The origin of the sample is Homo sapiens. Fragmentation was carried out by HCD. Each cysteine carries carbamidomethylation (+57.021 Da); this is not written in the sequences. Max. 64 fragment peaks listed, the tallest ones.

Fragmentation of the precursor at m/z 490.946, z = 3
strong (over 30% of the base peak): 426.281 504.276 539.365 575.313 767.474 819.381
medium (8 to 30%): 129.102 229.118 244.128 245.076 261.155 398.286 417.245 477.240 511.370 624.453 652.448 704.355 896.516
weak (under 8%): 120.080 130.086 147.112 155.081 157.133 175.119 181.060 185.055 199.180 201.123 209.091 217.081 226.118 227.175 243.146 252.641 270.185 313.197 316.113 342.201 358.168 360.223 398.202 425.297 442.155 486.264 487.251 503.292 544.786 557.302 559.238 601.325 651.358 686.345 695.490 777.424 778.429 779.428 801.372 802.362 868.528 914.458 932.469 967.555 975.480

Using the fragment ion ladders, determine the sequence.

Converting the precursor at m/z 490.946 (3+) to neutral mass gives 1469.816 Da.

The y series is read from the C-terminus and starts from water plus a proton (19.018):
y1 147.112: +128.094 = K
y2 261.155: +114.043 = N
y3 360.223: +99.068 = V
y4 417.245: +57.022 = G
y5 504.276: +87.031 = S
y6 575.313: +71.037 = A
y7 704.355: +129.042 = E
y8 819.381: +115.026 = D
y9 932.469: +113.088 = L/I
End of the y ladder to MH+: 538.35 = an unresolved gap

The b series goes from the N-terminus, and its starting value is a proton (1.007):
b ion 313.197: +312.190 = perhaps R + R
b ion 426.281: +113.084 = L/I
b ion 539.365: +113.084 = L/I
b ion 652.448: +113.083 = L/I
b ion 767.474: +115.026 = D
b ion 896.516: +129.042 = E
b ion 967.555: +71.039 = A

Partial sequence: [312.190]LLLDEASGVNK. Read L as L or I.

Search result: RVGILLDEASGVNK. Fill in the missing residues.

RVG accounts for the 312.190 gap (calc. 312.191).
The whole peptide comes to 1469.820 Da, against 1469.816 measured.

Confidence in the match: 99%
Fragment matches: b5 at 539.365 | b4 at 426.281 | y5 at 504.276 | y8 at 819.381 | y6 at 575.313 | b7 at 767.474 | a5 at 511.370 | b6 at 652.448 | y2 at 261.155 | y7 at 704.355 | b8 at 896.516 | y4 at 417.245 | int. DE at 245.076 | a6 at 624.453 | a4 at 398.286 | y1-H2O at 129.102 | int. LD at 229.118 | y2-NH3 at 244.128 | int. DE-CO at 217.081 | y7-H2O at 686.345 | y9 at 932.469 | y8-H2O at 801.372 | y3 at 360.223 | y1 at 147.112 | int. IL-CO at 199.180 | int. LLD at 342.201 | b3 at 313.197 | y8-NH3 at 802.362 | y1-NH3 at 130.086 | int. DEA at 316.113 | int. LD-CO at 201.123 | y6-H2O at 557.302 | int. SGVN at 358.168 | int. IL at 227.175 | b5²⁺ at 270.185 | y2-H2O at 243.146 | a8 at 868.528 | y5²⁺ at 252.641 | b2-NH3²⁺ at 120.080 | y5-H2O at 486.264 | y9-H2O at 914.458 | b9 at 967.555 | y5-NH3 at 487.251